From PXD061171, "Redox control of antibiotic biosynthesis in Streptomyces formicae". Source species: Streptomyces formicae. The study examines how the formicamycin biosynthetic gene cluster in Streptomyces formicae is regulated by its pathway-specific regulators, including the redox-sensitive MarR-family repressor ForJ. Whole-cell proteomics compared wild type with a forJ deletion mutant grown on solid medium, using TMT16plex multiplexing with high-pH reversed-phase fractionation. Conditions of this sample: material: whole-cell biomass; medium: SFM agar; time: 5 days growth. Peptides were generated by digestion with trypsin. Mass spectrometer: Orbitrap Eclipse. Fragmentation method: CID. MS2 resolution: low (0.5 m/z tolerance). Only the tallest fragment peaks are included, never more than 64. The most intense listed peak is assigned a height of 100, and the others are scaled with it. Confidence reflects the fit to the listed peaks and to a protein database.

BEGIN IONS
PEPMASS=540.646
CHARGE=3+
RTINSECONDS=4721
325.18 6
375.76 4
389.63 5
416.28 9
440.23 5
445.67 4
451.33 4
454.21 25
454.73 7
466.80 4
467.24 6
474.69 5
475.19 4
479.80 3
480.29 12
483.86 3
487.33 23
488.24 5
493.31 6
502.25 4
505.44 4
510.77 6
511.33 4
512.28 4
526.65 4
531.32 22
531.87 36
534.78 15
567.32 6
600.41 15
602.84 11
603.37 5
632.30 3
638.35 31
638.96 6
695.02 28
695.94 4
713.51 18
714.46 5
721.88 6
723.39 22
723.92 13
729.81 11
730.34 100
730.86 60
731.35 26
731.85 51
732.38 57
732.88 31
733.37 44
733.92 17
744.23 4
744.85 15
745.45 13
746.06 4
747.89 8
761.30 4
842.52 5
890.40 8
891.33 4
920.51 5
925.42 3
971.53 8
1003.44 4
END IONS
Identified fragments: 416.28 = y4; 454.21 = b5 2+; 487.33 = y5; 488.24 = y5 13C; 493.31 = b2; 510.77 = b6 2+; 534.78 = precursor-H2O 3+; 567.32 = b7 2+; 600.41 = y6; 602.84 = b8 2+; 638.35 = b9 2+; 695.02 = b10 2+; 713.51 = y7; 714.46 = y7 13C; 723.39 = b11 2+; 842.52 = y8; 971.53 = y9
ID: (tmtpro)-GMREELLAALGR - very strong
Modified residues: a TMTpro tag on the N-terminus | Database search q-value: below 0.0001 | Measured neutral mass: 1618.916 Da | Residues whose order the peaks leave open: G1-M2